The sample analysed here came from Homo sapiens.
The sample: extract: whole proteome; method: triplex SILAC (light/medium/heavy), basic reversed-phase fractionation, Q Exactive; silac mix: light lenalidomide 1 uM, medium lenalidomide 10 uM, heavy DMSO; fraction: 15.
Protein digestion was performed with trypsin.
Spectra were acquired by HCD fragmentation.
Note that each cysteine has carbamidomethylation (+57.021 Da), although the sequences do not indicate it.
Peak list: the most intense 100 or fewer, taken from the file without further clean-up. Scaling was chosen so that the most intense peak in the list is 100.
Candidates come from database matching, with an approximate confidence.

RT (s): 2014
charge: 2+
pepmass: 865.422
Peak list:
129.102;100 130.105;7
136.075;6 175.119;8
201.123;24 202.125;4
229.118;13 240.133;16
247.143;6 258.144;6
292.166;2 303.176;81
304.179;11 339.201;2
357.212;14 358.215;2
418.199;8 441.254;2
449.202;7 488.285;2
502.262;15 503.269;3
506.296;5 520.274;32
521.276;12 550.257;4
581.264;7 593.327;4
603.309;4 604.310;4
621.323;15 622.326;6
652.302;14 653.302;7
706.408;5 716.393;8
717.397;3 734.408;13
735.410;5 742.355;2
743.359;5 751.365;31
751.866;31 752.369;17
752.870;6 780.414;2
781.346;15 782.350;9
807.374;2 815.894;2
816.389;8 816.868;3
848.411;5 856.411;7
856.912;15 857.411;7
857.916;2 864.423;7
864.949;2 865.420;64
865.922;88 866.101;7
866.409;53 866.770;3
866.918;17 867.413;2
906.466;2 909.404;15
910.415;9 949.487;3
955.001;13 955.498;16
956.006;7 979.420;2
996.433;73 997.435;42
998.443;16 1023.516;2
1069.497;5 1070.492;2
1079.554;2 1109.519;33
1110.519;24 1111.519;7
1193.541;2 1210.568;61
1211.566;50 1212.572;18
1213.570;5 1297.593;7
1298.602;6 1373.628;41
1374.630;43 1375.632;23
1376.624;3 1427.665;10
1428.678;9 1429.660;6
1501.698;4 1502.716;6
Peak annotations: [(175.119, "y1"), (303.176, "y2"), (418.199, "y3"), (581.264, "y4"), (652.302, "y5"), (781.346, "y6"), (909.404, "y7"), (996.433, "y8"), (1109.519, "y9"), (1210.568, "y10"), (1373.628, "y11"), (751.365, "y12++"), (815.894, "y13++"), (229.118, "b2"), (357.212, "b3"), (520.274, "b4"), (621.323, "b5"), (734.408, "b6"), (949.487, "b8"), (1427.665, "b12"), (1193.541, "y10-NH3"), (742.355, "y12-H2O++"), (807.374, "y13-NH3++"), (339.201, "b3-H2O"), (502.262, "b4-H2O"), (603.309, "b5-H2O"), (716.393, "b6-H2O"), (201.123, "a2"), (593.327, "a5"), (706.408, "a6"), (856.411, "precursor-H2O++"), (856.912, "precursor-NH3++"), (865.420, "precursor++"), (240.133, "int. EK-H2O"), (258.144, "int. EK"), (292.166, "int. KY"), (506.296, "int. KYTI"), (136.075, "Y immonium"), (202.125, "a2 isotope"), (304.179, "y2 isotope"), (358.215, "b3 isotope"), (503.269, "b4-H2O isotope"), (521.276, "b4 isotope"), (622.326, "b5 isotope"), (653.302, "y5 isotope"), (717.397, "b6-H2O isotope"), (735.410, "b6 isotope"), (751.866, "y12++ isotope"), (752.369, "y12++ 2nd isotope"), (752.870, "y12++ 3rd isotope"), (782.350, "y6 isotope"), (857.411, "precursor-NH3++ isotope"), (857.916, "precursor-NH3++ 2nd isotope"), (865.922, "precursor++ isotope"), (910.415, "y7 isotope"), (997.435, "y8 isotope"), (998.443, "y8 2nd isotope"), (1110.519, "y9 isotope"), (1111.519, "y9 2nd isotope"), (1211.566, "y10 isotope"), (1212.572, "y10 2nd isotope"), (1213.570, "y10 3rd isotope"), (1374.630, "y11 isotope"), (1375.632, "y11 2nd isotope"), (1376.624, "y11 3rd isotope"), (1428.678, "b12 isotope")]
What it could be:
1. VEKYTISQEAYDQR	high, 99%
PTMs: none
Explained intensity: 78%
Bonds covered: 13 of 13
Taxon: Homo sapiens